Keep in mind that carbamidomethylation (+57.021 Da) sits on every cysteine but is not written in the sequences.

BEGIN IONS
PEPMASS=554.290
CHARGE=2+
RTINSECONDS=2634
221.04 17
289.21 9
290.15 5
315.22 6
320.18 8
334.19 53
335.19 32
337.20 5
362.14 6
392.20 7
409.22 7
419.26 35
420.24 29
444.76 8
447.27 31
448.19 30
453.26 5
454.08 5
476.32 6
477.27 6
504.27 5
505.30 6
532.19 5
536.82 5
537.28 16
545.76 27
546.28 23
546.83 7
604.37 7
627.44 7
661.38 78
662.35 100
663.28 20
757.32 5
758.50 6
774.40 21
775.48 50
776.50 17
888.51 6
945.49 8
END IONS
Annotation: 362.14 (y4); 661.38 (y7 +GQN); 774.40 (y8 +I); 221.04 (b2 +YG); 334.19 (b3 +L); 447.27 (b4 +I); 504.27 (b5 +G); 757.32 (y8-NH3); 419.26 (a4)
Best match: YGLIGQNGTGK
Match confidence: confident
PTMs: none
Calculated monoisotopic mass: 1106.5720 Da
Intensity explained: 34%
Bonds covered: 5 of 10
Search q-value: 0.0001
Protein's organism: Prymnesium parvum
Measured neutral mass: 1106.565 Da
Order taken from the database: Y1-G2, Q6-N7, G8-K11

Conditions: The sample was sourced from Prymnesium parvum. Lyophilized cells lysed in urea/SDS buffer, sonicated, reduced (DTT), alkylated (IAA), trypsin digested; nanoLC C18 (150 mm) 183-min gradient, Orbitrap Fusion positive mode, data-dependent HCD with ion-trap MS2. Sample conditions: strain: 12B1; material: lyophilized cell pellet; extract: tryptic peptides (urea/SDS lysate). Proteins were digested with trypsin. These are CID spectra acquired on Orbitrap Fusion. Low-resolution MS/MS; allow 0.5 m/z on fragment masses.